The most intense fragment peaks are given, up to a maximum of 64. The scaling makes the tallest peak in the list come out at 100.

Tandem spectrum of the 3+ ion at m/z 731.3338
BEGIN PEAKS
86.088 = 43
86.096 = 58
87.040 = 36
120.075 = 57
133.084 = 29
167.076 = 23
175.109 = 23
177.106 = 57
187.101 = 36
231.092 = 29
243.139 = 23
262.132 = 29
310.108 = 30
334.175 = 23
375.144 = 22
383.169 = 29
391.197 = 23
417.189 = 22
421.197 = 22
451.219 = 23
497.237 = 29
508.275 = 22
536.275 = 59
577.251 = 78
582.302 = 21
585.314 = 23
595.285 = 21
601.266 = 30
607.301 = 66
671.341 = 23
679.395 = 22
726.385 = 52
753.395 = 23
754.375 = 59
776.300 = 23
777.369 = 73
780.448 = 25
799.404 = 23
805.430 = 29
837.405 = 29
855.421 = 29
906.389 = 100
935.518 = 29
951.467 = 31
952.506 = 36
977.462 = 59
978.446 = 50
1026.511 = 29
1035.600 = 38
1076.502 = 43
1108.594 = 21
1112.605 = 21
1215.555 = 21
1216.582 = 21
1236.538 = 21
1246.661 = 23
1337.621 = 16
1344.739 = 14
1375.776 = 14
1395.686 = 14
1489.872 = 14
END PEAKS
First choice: H(cam)DLIAFTTC(cam)VAESLGEESR
Probability correct: 0.40
Alternative assignments: (cam)-HDLIAFTTC(cam)VAESLGEESR (0.20); HD(cam)LIAFTTC(cam)VAESLGEESR (0.10)
Measured neutral mass: 2190.980 Da
Explained peaks (top candidate):
86.096	immonium L/I
310.108	b2
391.197	y3
536.275	b4
577.251	y5
607.301	b5
726.385	a6
754.375	b6
777.369	y7
837.405	b7-H2O
855.421	b7
906.389	y8
977.462	y9
1076.502	y10
1215.555	b10
1236.538	y11
1337.621	y12

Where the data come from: Sample conditions: organism: Helicobacter pylori. Digestion: trypsin.